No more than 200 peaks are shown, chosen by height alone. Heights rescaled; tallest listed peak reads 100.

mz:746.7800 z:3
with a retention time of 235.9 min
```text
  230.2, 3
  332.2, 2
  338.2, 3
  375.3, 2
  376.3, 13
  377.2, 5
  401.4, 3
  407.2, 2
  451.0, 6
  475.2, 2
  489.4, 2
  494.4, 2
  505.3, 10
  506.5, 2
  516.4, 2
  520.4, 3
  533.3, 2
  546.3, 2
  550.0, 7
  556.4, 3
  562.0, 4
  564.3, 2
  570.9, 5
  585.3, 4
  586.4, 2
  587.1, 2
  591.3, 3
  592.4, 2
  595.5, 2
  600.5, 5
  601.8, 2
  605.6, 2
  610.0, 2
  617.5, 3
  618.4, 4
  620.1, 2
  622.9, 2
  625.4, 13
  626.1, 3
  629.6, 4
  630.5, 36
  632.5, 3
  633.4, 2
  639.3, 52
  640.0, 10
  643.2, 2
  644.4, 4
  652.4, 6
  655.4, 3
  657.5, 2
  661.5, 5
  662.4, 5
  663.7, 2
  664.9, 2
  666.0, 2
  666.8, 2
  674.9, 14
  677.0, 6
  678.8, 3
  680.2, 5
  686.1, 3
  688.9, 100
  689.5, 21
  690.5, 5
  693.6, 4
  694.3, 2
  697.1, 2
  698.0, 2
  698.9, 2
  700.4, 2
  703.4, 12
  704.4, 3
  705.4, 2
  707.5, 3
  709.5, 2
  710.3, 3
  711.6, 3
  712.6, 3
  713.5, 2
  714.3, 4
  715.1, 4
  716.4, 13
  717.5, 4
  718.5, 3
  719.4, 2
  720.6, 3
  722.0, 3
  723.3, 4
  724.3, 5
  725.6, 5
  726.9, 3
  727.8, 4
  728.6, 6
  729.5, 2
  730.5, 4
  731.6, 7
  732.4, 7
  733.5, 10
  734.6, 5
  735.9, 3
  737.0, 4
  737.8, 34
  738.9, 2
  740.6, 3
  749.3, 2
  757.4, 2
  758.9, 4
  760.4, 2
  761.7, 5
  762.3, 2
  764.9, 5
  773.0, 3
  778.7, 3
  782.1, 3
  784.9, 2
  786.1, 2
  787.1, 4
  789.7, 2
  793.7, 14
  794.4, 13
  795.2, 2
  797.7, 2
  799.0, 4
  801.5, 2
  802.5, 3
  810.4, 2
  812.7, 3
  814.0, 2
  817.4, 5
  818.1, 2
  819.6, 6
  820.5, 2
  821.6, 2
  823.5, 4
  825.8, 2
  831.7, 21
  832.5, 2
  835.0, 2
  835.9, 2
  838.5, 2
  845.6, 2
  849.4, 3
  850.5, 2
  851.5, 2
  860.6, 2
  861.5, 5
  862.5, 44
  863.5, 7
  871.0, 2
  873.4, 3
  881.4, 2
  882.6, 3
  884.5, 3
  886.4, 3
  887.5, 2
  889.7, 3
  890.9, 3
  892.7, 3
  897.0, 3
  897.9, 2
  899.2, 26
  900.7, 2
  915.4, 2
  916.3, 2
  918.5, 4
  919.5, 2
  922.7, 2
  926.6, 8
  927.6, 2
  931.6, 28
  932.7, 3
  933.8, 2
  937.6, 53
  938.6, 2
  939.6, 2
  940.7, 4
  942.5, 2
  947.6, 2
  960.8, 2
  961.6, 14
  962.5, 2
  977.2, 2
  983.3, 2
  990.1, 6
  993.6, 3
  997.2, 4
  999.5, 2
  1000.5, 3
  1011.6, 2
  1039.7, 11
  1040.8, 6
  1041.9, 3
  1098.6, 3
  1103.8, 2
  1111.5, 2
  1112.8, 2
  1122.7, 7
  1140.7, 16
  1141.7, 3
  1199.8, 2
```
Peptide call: (tmt)-FPLEPLITHVLPFEK(tmt)
Estimated probability: 99%
Molecular formula: C104[13C]8H174N20[15N]2O25; Explained intensity: 35%; Measured neutral mass: 2237.318 Da
Explained peaks:
376.3 → y1
505.3 → y2
652.4 → y3
862.5 → y5
961.6 → y6
931.6 → y14²⁺
716.4 → b4
926.6 → b6
1039.7 → b7
1140.7 → b8
639.3 → b9²⁺
688.9 → b10²⁺
794.4 → b12²⁺
630.5 → b9-H2O²⁺
717.5 → b4 13C
863.5 → y5 13C
927.6 → b6 13C
962.5 → y6 13C
1040.8 → b7 13C
1141.7 → b8 13C

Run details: In terms of species, the sample is from Rattus norvegicus. Recorded for this sample: strain: Han Wistar (RjHan:WI); time: 12 weeks on diet; diet: CDAA and CSAA animals mixed in one TMT plex. Peptides were generated by digestion with trypsin. Acquired on Orbitrap Fusion Lumos with CID. The fragment scans are low resolution (about ±0.5 m/z).